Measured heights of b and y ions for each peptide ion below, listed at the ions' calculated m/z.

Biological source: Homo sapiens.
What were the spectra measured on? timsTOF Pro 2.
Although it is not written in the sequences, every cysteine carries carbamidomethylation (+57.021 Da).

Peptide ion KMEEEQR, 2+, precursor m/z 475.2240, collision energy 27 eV
303.178   0.184 "y2"
432.220   0.310 "y3"
518.228   0.184 "b4"
561.263   0.494 "y4"
647.271   0.279 "b5"
690.305   0.816 "y5"
821.346   1.000 "y6"

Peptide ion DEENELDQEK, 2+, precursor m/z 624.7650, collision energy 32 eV
245.077   0.333 "b2"
276.155   0.365 "y2"
374.119   1.000 "b3"
488.162   0.175 "b4"
519.241   0.659 "y4"
617.205   0.095 "b5"
632.325   0.095 "y5"
761.368   0.175 "y6"
875.411   0.643 "y7"
973.375   0.278 "b8"
1004.453   0.095 "y8"

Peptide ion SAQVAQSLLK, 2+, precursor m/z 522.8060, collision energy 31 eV
260.197   0.409 "y2"
287.135   0.201 "b3"
373.281   0.172 "y3"
386.203   0.449 "b4"
457.241   0.113 "b5"
460.313   0.099 "y4"
585.299   0.131 "b6"
588.372   0.325 "y5"
659.409   1.000 "y6"
672.331   0.077 "b7"
758.477   0.518 "y7"
886.536   0.350 "y8"
957.573   0.077 "y9"